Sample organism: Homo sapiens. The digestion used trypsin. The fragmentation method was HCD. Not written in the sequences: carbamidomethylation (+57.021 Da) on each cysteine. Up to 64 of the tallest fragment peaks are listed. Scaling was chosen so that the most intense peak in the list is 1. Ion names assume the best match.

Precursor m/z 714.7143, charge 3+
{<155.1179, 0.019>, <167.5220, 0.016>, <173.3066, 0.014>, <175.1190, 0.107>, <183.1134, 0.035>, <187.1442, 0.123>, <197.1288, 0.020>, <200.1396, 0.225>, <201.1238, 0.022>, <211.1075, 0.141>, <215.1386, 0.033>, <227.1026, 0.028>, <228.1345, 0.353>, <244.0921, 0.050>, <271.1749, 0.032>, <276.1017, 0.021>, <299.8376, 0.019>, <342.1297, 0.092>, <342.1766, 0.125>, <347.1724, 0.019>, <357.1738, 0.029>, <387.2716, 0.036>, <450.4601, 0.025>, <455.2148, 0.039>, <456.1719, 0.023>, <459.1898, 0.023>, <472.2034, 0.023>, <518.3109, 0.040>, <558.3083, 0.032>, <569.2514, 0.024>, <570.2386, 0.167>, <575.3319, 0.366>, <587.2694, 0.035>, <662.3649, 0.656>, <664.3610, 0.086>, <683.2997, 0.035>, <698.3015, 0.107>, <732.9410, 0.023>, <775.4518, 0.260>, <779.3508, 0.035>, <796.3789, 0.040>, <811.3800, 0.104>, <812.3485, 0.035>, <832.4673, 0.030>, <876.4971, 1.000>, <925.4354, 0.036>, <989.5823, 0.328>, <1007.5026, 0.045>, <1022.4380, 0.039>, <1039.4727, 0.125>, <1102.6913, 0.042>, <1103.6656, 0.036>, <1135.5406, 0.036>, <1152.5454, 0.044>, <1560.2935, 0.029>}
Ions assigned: 175.1190 y1 | 183.1134 int(IS-H2O) | 187.1442 int(IT-CO) | 197.1288 int(IT-H2O) | 200.1396 a2 | 201.1238 int(IS) | 211.1075 b2-NH3 | 215.1386 int(IT) | 227.1026 int(PE) | 228.1345 b2 | 244.0921 int(DQ) | 271.1749 y2-NH3 | 276.1017 int(SGM) | 342.1297 int(PED) | 342.1766 b3 | 357.1738 int(IDQ) | 387.2716 y3 | 455.2148 int(PEDI) | 456.1719 int(NPED) | 472.2034 int(DIDQ) | 518.3109 y4 | 558.3083 y5-NH3 | 570.2386 int(PEDID) | 575.3319 y5 | 662.3649 y6 | 683.2997 b6 | 698.3015 int(PEDIDQ) | 775.4518 y7 | 779.3508 b7-NH3 | 796.3789 b7 | 876.4971 y8 | 989.5823 y9 | 1022.4380 b9-NH3 | 1039.4727 b9 | 1152.5454 b10
Hits: {"NLNPEDIDQLITISGMVIR isolated at M+1": "strong, 90%"}
Calculated mass: 2140.1198 Da | Intensity explained: 87% | Protein match: DNA replication licensing factor MCM4 (MCM4, P33991) | Measured neutral mass: 2141.121 Da (M+1 peak) | Order not shown by the fragments: N1-L2, P4-D6, D8-Q9, V17-I18